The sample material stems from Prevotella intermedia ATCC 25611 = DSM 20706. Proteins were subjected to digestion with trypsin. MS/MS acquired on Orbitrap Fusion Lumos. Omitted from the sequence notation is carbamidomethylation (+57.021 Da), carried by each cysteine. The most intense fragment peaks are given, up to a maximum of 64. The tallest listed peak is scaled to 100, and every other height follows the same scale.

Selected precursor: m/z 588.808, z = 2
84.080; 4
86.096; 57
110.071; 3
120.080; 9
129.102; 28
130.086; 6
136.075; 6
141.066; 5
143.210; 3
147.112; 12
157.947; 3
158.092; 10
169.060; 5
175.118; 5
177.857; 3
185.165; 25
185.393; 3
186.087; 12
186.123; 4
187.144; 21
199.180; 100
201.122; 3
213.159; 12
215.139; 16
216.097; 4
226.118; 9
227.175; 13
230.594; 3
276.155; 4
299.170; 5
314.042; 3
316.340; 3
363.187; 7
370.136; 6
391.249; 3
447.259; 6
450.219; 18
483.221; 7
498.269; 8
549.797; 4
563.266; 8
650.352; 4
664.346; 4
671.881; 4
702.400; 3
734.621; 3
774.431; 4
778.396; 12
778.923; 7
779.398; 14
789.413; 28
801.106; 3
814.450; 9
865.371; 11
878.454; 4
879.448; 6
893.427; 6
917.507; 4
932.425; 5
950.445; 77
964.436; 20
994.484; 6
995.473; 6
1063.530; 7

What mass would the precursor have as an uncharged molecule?
Neutral mass = 2 × (m/z − 1.00728) = 1175.601 Da.

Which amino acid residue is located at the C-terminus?
Lysine [K].

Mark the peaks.
147.112 = y1 | 276.155 = y2 | 363.187 = y3 | 450.219 = y4 | 664.346 = y6 | 778.396 = y7 | 893.427 = y8 | 950.445 = y9 | 1063.530 = y10 | 227.175 = b2 | 129.102 = y1-H2O | 130.086 = y1-NH3 | 932.425 = y9-H2O | 199.180 = a2 | 187.144 = int. TI-CO | 201.122 = int. IS | 215.139 = int. TI | 216.097 = int. NT | 84.080 = imm K-NH3 | 86.096 = imm L/I

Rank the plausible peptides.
{"LIGDNTISSEK": "99%"}